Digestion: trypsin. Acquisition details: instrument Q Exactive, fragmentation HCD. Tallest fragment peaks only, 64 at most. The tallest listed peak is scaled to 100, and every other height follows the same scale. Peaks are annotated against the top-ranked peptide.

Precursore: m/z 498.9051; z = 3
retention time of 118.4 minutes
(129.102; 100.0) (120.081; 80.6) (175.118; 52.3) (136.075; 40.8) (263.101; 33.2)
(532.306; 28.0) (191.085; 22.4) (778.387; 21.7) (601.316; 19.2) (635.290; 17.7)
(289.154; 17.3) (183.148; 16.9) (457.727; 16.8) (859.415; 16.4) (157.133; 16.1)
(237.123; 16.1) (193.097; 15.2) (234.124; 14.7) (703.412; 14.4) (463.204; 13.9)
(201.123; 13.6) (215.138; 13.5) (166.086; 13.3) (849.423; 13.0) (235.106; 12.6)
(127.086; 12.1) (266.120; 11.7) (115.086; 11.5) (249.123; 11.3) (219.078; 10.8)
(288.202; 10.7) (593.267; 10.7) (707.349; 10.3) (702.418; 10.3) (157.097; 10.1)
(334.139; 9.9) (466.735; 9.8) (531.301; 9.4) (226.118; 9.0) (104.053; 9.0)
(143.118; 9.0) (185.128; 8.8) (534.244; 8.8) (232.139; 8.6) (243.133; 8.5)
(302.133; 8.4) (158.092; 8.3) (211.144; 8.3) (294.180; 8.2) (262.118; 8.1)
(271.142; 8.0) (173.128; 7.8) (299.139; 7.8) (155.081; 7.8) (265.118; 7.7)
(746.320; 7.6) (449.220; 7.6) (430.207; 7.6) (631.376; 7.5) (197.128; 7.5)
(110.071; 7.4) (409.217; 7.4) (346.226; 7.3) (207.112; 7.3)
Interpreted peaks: y1 +R 175.12, y3 +C[+57.0215]Q 463.20, y4 +A 534.24, y5 +T 635.29, b2 +GV 157.10, b3 +N 271.14, y1-NH3 158.09, y6-H2O 746.32, y7-H2O²⁺ 430.21, a2 129.10, int. ETA 302.13, imm(F) 120.08
Suggested sequence: GVNFAELETAC[+57.0215]QR (prob. 0.99)
Modified residues: carbamidomethylation on C11 | Formula: C62H99N19O22S | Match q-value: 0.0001 | Observed mass: 1493.693 Da | Residues the ladder does not order: G1-V2, F4-E8, C11-Q12